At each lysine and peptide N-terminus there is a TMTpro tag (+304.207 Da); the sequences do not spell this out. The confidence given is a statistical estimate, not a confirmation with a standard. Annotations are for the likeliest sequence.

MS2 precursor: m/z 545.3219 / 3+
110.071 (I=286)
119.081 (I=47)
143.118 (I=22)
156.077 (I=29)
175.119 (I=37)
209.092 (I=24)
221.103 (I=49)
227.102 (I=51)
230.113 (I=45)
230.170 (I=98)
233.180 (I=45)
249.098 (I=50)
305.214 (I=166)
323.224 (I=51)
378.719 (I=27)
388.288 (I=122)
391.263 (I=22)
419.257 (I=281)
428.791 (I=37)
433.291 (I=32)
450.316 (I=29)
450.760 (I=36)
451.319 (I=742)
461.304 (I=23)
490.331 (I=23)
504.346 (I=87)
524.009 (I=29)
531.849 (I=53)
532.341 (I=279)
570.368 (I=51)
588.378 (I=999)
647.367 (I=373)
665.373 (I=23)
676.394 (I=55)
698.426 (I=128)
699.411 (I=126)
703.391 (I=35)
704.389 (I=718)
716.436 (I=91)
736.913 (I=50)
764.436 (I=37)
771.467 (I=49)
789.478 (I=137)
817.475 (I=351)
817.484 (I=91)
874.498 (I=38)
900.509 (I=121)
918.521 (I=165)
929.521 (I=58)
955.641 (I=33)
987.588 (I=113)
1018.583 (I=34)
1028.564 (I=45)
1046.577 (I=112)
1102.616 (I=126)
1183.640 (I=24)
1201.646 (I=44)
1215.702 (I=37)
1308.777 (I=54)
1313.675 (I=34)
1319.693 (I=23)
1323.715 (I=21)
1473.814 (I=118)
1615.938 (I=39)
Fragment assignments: 588.38 -> y2, 451.32 -> y1, 704.39 -> b4, 647.37 -> b3, 817.48 -> b5, 110.07 -> immonium H, 419.26 -> b1, 532.34 -> b2, 305.21 -> intact tag, 918.52 -> b6, 789.48 -> a5, 698.43 -> y3-H2O, 1102.62 -> y7, 699.41 -> y3-NH3, 900.51 -> b6-H2O, 987.59 -> y6, 1046.58 -> b7, 716.44 -> y3, 817.48 -> y4, 504.35 -> a2, 676.39 -> a4, 570.37 -> y2-H2O, 1028.56 -> b7-H2O, 230.11 -> internal-TQ, 1215.70 -> y8, 1018.58 -> a7, 1183.64 -> b8, 391.26 -> a1
Sequences that fit:
- NIN[+0.9840]GITQHK (almost certain, 99%)
PTMs: deamidation on N3; Elemental formula: C59[13C]14H122N16[15N]4O21; Precursor error: -0.4 ppm; Intensity explained: 79%; Bond coverage: 8 of 8; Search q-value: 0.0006; Organism: Mus musculus; Measured neutral mass: 1632.944 Da; Order taken from the database: none

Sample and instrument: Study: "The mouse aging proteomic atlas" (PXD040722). The sample was taken from Mus musculus. Sample conditions: strain: C57BL/6J; genotype: wild type; mixed in run: ages 6, 15, 24 and 30 months. The peptides result from digestion with trypsin. Recorded on Orbitrap Fusion Lumos.